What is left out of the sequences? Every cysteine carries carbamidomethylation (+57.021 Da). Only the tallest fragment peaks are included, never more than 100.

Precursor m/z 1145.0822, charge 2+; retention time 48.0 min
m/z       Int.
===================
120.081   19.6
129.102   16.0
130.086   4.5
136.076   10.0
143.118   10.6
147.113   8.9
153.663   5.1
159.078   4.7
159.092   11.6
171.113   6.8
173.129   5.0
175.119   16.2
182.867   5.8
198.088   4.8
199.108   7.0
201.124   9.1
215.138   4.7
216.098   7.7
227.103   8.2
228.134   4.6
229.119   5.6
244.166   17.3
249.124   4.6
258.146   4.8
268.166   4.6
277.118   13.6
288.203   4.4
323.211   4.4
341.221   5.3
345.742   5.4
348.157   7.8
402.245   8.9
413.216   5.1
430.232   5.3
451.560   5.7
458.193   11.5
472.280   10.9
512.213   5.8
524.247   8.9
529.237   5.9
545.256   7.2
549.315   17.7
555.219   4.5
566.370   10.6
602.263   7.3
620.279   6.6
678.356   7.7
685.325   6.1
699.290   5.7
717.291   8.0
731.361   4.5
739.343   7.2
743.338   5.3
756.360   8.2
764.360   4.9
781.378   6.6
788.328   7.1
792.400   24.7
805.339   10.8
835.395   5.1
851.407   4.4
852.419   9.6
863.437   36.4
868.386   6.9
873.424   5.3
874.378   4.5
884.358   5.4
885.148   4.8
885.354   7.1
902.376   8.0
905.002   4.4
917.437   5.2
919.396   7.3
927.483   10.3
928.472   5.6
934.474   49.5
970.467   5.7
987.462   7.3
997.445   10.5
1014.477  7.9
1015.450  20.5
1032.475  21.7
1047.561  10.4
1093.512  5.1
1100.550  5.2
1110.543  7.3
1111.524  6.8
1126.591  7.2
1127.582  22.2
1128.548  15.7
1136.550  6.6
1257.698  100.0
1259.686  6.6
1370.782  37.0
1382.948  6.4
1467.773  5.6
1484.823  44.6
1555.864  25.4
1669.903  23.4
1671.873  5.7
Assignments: immonium F (120.08) | y1+ (175.12) | int SQ-H2O (198.09) | int SQ (216.10) | int NL (228.13) | a2+ (249.12) | b2+ (277.12) | y2+ (288.20) | int NLL (341.22) | b3+ (348.16) | y3+ (402.25) | int NANL (413.22) | y4+ (549.32) | b6-H2O+ (602.26) | y5+ (678.36) | b7-NH3+ (717.29) | b8-NH3+ (788.33) | y6+ (792.40) | b8+ (805.34) | y7+ (863.44) | b9+ (919.40) | y8+ (934.47) | b10-NH3+ (1015.45) | b10+ (1032.48) | y9+ (1047.56) | y10-H2O+ (1126.59) | y10-NH3+ (1127.58) | y11+ (1257.70) | y12+ (1370.78) | y13+ (1484.82) | y14+ (1555.86) | y15+ (1669.90)
Candidate peptides:
1. FEAGSQNANLLPIAANEFNLR (99%)
Formula: C101H157N29O32; Calculated mass: 2288.1549 Da; Mass error: -2.2 ppm; Bonds covered: 16 of 20; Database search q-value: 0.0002; Protein's organism: Saccharomyces cerevisiae; Measured neutral mass: 2288.150 Da; Cleavage: one end was not made by the enzyme

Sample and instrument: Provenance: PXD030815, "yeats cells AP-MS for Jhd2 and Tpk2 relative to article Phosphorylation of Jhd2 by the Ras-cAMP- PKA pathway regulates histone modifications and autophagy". The sample was taken from Saccharomyces cerevisiae. Sample conditions: material: affinity-purified protein complexes from cell lysate; medium: YPD rich medium; time: grown to OD600 1.0; extract: anti-FLAG or IgG bead affinity purification, on-bead trypsin digest. Digestion enzyme: trypsin. Data were collected with HCD fragmentation on Q Exactive HF.